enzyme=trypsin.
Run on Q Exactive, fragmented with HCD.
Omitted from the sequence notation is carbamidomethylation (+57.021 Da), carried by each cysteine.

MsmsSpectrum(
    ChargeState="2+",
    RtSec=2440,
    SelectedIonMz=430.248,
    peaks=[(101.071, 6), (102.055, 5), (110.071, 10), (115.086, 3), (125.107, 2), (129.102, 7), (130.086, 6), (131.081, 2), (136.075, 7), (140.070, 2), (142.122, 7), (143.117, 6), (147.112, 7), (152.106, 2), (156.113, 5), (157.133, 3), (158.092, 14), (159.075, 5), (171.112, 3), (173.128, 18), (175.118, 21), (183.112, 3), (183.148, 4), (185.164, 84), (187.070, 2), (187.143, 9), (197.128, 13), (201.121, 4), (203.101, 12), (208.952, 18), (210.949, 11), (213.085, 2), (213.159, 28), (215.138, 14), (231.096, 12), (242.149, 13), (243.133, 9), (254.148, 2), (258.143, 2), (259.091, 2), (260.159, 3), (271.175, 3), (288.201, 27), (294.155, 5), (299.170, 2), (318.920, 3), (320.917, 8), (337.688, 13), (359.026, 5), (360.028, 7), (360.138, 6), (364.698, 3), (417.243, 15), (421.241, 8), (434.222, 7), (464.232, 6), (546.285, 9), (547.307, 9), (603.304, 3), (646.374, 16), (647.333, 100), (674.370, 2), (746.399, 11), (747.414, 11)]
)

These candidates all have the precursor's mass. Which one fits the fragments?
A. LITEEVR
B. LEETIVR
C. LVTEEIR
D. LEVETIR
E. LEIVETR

Option C: LVTEEIR.

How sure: 99%
Explained peaks:
m/z 102.06: immonium E
m/z 158.09: y(1)-NH3+
m/z 173.13: int VT-CO
m/z 175.12: y(1)+
m/z 183.11: int VT-H2O
m/z 185.16: a(2)+
m/z 201.12: int VT
m/z 203.10: int TE-CO
m/z 213.09: int TE-H2O
m/z 213.16: b(2)+
m/z 215.14: int EI-CO
m/z 231.10: int TE
m/z 243.13: int EI
m/z 259.09: int EE
m/z 271.18: y(2)-NH3+
m/z 288.20: y(2)+
m/z 360.14: int TEE
m/z 364.70: y(6)-H2O++
m/z 417.24: y(3)+
m/z 421.24: p-H2O++
m/z 546.29: y(4)+
m/z 647.33: y(5)+
m/z 746.40: y(6)+